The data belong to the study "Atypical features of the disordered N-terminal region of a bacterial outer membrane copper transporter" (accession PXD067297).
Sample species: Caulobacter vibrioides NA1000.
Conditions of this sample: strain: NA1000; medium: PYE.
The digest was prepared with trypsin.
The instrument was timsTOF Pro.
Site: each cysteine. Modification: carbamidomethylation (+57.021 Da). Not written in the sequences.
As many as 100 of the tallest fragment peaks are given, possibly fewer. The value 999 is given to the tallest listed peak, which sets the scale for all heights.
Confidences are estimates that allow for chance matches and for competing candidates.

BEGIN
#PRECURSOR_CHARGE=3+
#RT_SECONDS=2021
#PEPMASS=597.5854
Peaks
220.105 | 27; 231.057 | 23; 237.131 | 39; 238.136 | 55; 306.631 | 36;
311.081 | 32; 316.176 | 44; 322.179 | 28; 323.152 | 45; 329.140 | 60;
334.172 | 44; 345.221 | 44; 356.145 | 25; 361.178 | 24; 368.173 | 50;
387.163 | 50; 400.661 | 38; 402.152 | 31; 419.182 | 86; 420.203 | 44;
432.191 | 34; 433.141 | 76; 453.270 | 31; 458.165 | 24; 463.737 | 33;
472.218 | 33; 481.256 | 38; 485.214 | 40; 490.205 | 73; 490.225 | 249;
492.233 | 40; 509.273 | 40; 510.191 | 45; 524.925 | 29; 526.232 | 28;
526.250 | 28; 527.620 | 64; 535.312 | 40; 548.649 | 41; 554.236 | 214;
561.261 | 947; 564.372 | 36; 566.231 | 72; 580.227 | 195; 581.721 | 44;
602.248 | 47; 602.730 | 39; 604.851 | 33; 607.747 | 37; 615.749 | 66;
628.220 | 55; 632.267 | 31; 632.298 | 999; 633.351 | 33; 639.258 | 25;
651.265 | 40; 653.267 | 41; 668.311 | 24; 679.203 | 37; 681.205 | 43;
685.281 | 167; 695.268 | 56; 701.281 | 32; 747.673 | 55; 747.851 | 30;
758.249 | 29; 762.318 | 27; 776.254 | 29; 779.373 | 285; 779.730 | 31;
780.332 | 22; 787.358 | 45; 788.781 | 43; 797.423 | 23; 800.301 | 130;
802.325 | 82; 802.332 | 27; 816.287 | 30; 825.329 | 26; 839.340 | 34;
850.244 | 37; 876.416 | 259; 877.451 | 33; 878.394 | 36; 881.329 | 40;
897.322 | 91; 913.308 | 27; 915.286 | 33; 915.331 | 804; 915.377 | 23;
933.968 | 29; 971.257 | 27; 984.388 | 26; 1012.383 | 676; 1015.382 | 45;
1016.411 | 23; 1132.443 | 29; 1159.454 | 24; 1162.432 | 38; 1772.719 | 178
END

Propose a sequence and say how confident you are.
VHMDAMDDPFAAADRE - confident

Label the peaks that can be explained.
b2 = 237.131, b3 = 368.173, b7++ = 400.661, y3 = 419.182, internal DAMD = 433.141, b8++ = 458.165, y4-H2O = 472.218, y4 = 490.225, b5 = 554.236, y5 = 561.261, b10++ = 580.227, b11++ = 615.749, y6 = 632.298, b12++ = 651.265, b6 = 685.281, y7 = 779.373, b7 = 800.301, y8 = 876.416, b8-H2O = 897.322, b8 = 915.331, a9 = 984.388, b9 = 1012.383, b10 = 1159.454

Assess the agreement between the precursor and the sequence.
Against the calculated m/z of 597.5873, the error is -3.1 ppm.

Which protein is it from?
Metallophosphatase domain protein (CCNA_03353, A0A0H3CEN8), residues 126 to 141.

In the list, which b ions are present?
b2, b3, b5, b6, b7, b8, b9, b10, b11 and b12.

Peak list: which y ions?
y3, y4, y5, y6, y7 and y8.